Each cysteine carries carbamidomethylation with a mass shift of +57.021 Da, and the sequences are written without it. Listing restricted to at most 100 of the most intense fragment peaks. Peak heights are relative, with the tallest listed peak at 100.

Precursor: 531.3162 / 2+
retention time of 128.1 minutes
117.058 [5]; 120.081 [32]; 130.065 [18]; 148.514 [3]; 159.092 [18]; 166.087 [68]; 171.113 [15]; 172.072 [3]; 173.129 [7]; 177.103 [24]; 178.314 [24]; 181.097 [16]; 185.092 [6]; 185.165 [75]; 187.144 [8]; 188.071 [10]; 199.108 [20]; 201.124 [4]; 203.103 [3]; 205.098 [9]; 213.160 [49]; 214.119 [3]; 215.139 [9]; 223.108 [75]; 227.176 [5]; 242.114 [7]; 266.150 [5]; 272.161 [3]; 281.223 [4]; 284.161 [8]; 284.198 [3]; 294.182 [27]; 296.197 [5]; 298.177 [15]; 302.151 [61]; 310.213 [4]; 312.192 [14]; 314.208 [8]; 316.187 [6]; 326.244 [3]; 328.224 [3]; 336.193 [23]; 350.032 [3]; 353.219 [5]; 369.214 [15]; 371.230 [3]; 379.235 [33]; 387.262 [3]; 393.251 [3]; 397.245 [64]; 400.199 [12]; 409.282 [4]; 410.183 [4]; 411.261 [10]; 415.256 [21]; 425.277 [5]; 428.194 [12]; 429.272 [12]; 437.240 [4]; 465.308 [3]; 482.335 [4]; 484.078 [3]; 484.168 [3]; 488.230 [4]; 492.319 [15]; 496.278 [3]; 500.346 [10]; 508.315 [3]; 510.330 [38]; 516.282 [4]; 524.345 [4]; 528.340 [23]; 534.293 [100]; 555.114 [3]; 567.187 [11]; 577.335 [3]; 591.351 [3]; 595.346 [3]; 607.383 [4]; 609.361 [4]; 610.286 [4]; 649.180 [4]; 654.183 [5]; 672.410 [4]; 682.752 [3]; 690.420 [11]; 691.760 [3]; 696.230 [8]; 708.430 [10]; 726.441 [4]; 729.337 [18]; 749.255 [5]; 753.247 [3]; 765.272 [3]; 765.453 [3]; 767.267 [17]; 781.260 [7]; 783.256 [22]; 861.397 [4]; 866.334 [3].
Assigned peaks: 166.087 -> y1; 223.108 -> y2; 336.193 -> y3; 437.240 -> y4; 534.293 -> y5; 213.160 -> b2; 314.208 -> b3; 415.256 -> b4; 528.340 -> b5; 726.441 -> b7; 205.098 -> y2-H2O; 516.282 -> y5-H2O; 296.197 -> b3-H2O; 397.245 -> b4-H2O; 510.330 -> b5-H2O; 607.383 -> b6-H2O; 708.430 -> b7-H2O; 185.165 -> a2; 387.262 -> a4; 500.346 -> a5; 171.113 -> internal IG; 173.129 -> internal VT-CO; 181.097 -> internal PT-H2O; 185.092 -> internal TT-H2O; 187.144 -> internal TI-CO; 199.108 -> internal PT; 201.124 -> internal VT; 203.103 -> internal TT; 215.139 -> internal TI; 272.161 -> internal TIG; 294.182 -> internal TIP-H2O; 298.177 -> internal TTI-H2O; 312.192 -> internal TIP; 316.187 -> internal TTI; 369.214 -> internal PTIG; 425.277 -> internal IPTI; 120.081 -> imm(F)
ID: IVTTIPTIGF (almost certain, 99%)
Mods: none; Backbone bonds with an ion: 8 of 9; Observed mass: 1060.618 Da; Termini: one end was not made by the enzyme; Order taken from the database: I1-V2

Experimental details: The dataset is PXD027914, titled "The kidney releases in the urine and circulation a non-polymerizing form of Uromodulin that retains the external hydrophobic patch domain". The analysed material came from Homo sapiens. Recorded for this sample: method: Orbitrap Fusion Lumos, chymotrypsin digest, EThcD. Digestion protease: chymotrypsin. Which fragmentation method? HCD.